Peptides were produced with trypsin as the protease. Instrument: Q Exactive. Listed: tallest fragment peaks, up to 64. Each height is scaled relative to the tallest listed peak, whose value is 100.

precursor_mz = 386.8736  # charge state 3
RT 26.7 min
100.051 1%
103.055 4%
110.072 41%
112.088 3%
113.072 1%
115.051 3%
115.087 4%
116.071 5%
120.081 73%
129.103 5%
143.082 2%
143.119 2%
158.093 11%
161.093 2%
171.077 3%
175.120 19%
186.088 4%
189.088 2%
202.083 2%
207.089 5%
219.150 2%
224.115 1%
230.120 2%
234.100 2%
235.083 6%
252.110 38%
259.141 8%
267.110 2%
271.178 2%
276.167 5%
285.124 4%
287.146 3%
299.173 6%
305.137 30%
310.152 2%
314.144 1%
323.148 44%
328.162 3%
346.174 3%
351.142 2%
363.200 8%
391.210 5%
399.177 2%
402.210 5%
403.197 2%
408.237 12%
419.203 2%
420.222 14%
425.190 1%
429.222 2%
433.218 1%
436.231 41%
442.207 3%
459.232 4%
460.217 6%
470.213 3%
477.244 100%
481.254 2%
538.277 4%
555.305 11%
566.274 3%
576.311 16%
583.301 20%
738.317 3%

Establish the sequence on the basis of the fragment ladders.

The precursor appears at m/z 386.8736 with charge 3+; its neutral mass is 1157.599 Da.

y series | from C-terminus | start H2O + H+ (19.018):
y1 175.120: +156.102 = R
y2 276.167: +101.047 = T
y3 363.200: +87.033 = S
y4 420.222: +57.022 = G
y5 477.244: +57.022 = G
y6 576.311: +99.067 = V
Last y ion to whole peptide (MH+): 582.30 = a stretch that the mass alone does not identify

Take a proton (1.007) as the start and read the b series from the N-terminus:
b2 252.110: +251.103 = a gap that may be H + N (this step gives no order)
b3 323.148: +71.038 = A
b4 436.231: +113.083 = L/I
b5 583.301: +147.070 = F

From these steps alone: [251.103]ALFVGGSTR. I and L are not distinguished.

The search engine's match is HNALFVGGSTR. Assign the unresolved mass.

251.103 = HN (calculated 251.102)
The peptide's calculated mass is 1157.594 Da.

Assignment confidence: confident, 99%
Marked peaks:
175.120 y1
276.167 y2
363.200 y3
420.222 y4
477.244 y5
576.311 y6
252.110 b2
323.148 b3
436.231 b4
583.301 b5
158.093 y1-NH3
259.141 y2-NH3
346.174 y3-NH3
402.210 y4-H2O
403.197 y4-NH3
459.232 y5-H2O
460.217 y5-NH3
230.120 y5-H2O^2
234.100 b2-H2O
235.083 b2-NH3
305.137 b3-H2O
419.203 b4-NH3
566.274 b5-NH3
433.218 b9-H2O^2
224.115 a2
408.237 a4
555.305 a5
115.051 GG internal
161.093 ST-CO internal
171.077 ST-H2O internal
186.088 NA internal
189.088 ST internal
202.083 GGS internal
299.173 NAL internal
110.072 imm H
112.088 imm R-NH3
120.081 imm F